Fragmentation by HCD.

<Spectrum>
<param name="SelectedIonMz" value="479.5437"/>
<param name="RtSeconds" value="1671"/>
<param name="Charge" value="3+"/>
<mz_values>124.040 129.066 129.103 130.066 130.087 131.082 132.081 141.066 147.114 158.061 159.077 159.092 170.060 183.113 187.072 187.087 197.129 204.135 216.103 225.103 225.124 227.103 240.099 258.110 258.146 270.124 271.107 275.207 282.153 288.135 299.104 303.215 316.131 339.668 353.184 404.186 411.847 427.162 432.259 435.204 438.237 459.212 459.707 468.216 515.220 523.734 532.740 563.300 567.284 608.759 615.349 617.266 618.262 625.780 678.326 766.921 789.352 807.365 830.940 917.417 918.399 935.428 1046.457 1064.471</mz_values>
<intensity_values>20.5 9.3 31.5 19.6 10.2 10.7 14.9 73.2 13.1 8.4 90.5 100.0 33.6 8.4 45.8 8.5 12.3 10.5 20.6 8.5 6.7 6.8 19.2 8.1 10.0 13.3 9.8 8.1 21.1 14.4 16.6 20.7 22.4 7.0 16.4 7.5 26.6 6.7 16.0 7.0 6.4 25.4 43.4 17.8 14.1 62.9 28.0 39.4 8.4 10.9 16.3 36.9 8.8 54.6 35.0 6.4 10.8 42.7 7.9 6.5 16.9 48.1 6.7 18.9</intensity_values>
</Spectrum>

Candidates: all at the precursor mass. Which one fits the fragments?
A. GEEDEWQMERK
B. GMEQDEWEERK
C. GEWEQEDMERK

GEWEQEDMERK, candidate C. Matched b and y ions: 7 for A, 3 for B and 15 for C.

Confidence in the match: high
Fragment ions: y1+ (147.114) | y2+ (303.215) | y3+ (432.259) | y4+ (563.300) | y4++ (282.153) | y5+ (678.326) | y5++ (339.668) | y6+ (807.365) | y6++ (404.186) | y7+ (935.428) | y7++ (468.216) | y8+ (1064.471) | y8++ (532.740) | y9++ (625.780) | b2+ (187.072) | y1-H2O+ (129.103) | y1-NH3+ (130.087) | y6-H2O+ (789.352) | y7-H2O+ (917.417) | y7-NH3+ (918.399) | y7-H2O++ (459.212) | y7-NH3++ (459.707) | y8-H2O+ (1046.457) | y8-H2O++ (523.734) | y9-NH3++ (617.266) | a2+ (159.077) | internal EQ-H2O (240.099) | internal EQ (258.110) | internal EW-CO (288.135) | internal EW (316.131) | immonium W (159.092)